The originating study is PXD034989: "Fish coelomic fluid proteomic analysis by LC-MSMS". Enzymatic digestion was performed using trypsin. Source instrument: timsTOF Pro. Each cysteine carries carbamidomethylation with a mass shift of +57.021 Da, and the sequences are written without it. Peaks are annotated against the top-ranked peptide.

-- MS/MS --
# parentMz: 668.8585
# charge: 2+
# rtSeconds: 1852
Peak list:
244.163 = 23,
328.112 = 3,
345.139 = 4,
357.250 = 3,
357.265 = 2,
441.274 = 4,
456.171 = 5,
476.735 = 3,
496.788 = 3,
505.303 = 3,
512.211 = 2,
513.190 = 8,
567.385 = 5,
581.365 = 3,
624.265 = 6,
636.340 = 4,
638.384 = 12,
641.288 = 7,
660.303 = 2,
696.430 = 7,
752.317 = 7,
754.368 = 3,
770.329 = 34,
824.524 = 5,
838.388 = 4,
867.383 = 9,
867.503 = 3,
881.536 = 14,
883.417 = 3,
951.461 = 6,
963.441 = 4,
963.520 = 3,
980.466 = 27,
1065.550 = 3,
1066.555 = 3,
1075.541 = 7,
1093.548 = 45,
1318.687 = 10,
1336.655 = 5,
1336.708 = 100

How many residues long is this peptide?
12 amino acid residues.

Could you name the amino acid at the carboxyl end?
Lysine, symbol K.

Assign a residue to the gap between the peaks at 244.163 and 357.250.
Peak-to-peak difference 113.087; matches leucine or isoleucine (L/I), residue mass 113.084.

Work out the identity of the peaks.
244.16 → y2 +PK
357.25 → y3 +I
567.39 → y5 +PI
696.43 → y6 +E
824.52 → y7 +K
881.54 → y8 +G
441.27 → y8++
505.30 → y9++ +Q
328.11 → b3 +(-17.03)-QDT
456.17 → b4 +Q
513.19 → b5 +G
641.29 → b6 +K
770.33 → b7 +E
867.38 → b8 +P
980.47 → b9 +I
1093.55 → b10 +I
496.79 → y9-NH3++
624.27 → b6-NH3
752.32 → b7-H2O
963.44 → b9-NH3
1075.54 → b10-H2O
1065.55 → a10
1336.71 → prec
345.14 → int. DTQ
1066.56 → a10 isotope

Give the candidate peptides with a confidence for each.
(-17.03)-QDTQGKEPIIPK
Assignment confidence: confident

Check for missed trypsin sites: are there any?
The number of missed sites is 1: after K6.

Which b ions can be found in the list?
b3, b4, b5, b6, b7, b8, b9 and b10.

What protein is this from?
Peptidase S1 domain-containing protein (GSONMT00047915001, A0A060XGG8, Oncorhynchus mykiss), residues 153 to 164 (not unique: other genes encoding it, 14).

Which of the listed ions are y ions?
y2, y3, y5, y6, y7, y8 and y9.